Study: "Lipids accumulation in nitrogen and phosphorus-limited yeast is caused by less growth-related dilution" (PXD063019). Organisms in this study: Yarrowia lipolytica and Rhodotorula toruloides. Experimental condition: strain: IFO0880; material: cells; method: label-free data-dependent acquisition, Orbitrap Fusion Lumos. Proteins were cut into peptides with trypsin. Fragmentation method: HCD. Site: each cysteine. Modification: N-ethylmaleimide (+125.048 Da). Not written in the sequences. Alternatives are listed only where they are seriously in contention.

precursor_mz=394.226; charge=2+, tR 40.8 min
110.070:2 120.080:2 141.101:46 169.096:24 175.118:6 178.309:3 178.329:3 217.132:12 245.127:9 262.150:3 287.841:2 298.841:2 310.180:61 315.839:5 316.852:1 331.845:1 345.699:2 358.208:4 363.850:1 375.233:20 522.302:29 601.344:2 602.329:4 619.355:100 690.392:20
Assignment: PAPFLSR, confident
Share of listed intensity explained: 91% | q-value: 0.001 | Measured neutral mass: 786.437 Da | Order not shown by the fragments: none
Peak assignments: 120.080 (imm F), 141.101 (a2), 169.096 (b2), 175.118 (y1), 245.127 (y2-NH3), 262.150 (y2), 310.180 (y5²⁺), 345.699 (y6²⁺), 358.208 (y3-NH3), 375.233 (y3), 522.302 (y4), 601.344 (y5-H2O), 602.329 (y5-NH3), 619.355 (y5), 690.392 (y6)